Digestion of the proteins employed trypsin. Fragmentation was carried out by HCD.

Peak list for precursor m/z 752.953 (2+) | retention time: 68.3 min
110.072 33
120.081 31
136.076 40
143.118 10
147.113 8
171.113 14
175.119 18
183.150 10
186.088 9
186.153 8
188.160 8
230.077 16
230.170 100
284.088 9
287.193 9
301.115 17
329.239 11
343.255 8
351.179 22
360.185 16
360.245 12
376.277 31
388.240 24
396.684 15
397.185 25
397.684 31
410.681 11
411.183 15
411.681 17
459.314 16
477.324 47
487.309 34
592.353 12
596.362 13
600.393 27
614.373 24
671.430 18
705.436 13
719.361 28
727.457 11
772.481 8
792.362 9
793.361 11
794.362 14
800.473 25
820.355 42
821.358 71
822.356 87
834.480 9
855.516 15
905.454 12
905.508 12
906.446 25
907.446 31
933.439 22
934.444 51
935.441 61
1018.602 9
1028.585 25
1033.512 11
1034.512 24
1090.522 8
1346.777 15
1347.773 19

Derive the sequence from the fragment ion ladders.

The precursor has m/z 752.953 and charge 2+, which gives a neutral mass of 1503.891 Da.

y ladder (C-terminus first), start = water + proton (19.018):
y1 376.277: +357.259 = K(+229.16)
y2 477.324: +101.047 = T
y3 592.353: +115.029 = D
y4 705.436: +113.083 = L/I
y5 834.480: +129.044 = E
y6 905.508: +71.028 = A
y7 1018.602: +113.094 = L/I
MH+ minus the last y ion: 486.30 = a gap that fits A + W, or R + T, after taking off the terminal +229.16 (order open)

b ions, from the N-terminus, starting at a proton (1.007):
b1 287.193: +286.186 = G with the terminal +229.16
b2 388.240: +101.047 = T
b3 487.309: +99.069 = V
b4 600.393: +113.084 = L/I
b5 671.430: +71.037 = A
b6 800.473: +129.043 = E
b8 1028.585: +228.112 = a gap that fits D + L/I, or E + V, or M + P (order open)
Whole peptide (MH+, less water) minus the last b ion: 458.30 = a gap that fits K(+229.16) + T (order open)

This spectrum was matched to (tmt)-GTVLAELDTK(tmt), which has a computed mass of 1503.891 Da. Telling L from I takes more than these masses.

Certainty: near certain, 99%
Assignments:
mz,ion
230.170,whole tag
287.193,b1
360.245,a2
376.277,y1
388.240,b2
459.314,a3
477.324,y2
487.309,b3
592.353,y3
600.393,b4
671.430,b5
705.436,y4
772.481,a6
800.473,b6
834.480,y5
905.508,y6
1018.602,y7
1028.585,b8